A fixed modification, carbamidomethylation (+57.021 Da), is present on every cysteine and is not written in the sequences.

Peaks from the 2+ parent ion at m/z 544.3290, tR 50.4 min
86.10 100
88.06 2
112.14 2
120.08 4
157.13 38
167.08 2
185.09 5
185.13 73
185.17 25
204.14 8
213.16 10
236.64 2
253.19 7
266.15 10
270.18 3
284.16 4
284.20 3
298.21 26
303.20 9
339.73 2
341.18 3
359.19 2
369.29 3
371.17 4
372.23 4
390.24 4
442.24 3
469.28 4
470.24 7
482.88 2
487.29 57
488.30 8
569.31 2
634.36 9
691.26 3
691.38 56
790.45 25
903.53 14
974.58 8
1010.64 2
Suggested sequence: IALVGFPSVGK, probability 0.99
Mods: none
Monoisotopic mass: 1086.6437 Da
Intensity explained: 91%
Bond coverage: 9 of 10
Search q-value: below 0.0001
From protein: Uncharacterized protein (FUG_LOCUS89403, A0A2H3HL50)
Position in protein: 67-77
Species: Gibberella zeae
Neutral mass: 1086.643 Da
Residues whose order the peaks leave open: G10-K11
Matched peaks: 86.10 is immonium L/I, 120.08 is immonium F, 157.13 is a2, 167.08 is internal PS-18, 185.09 is internal PS, 185.13 is b2, 185.17 is internal LV-28, 204.14 is y2, 213.16 is internal LV, 266.15 is internal PSV-18, 270.18 is internal LVG, 284.16 is internal PSV, 284.20 is internal ALV, 298.21 is b3, 303.20 is y3, 341.18 is internal PSVG, 372.23 is y4-18, 390.24 is y4, 469.28 is y5-18, 487.29 is y5, 634.36 is y6, 691.38 is y7, 790.45 is y8, 903.53 is y9, 974.58 is y10

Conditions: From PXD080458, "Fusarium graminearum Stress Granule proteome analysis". The sample was taken from Fusarium graminearum. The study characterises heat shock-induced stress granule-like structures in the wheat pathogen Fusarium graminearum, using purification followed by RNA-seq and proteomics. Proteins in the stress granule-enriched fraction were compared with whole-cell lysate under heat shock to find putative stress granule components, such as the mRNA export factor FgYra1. Experimental condition: extract: stress granule-enriched fraction. Digestion of the proteins employed trypsin. Spectra from Q Exactive.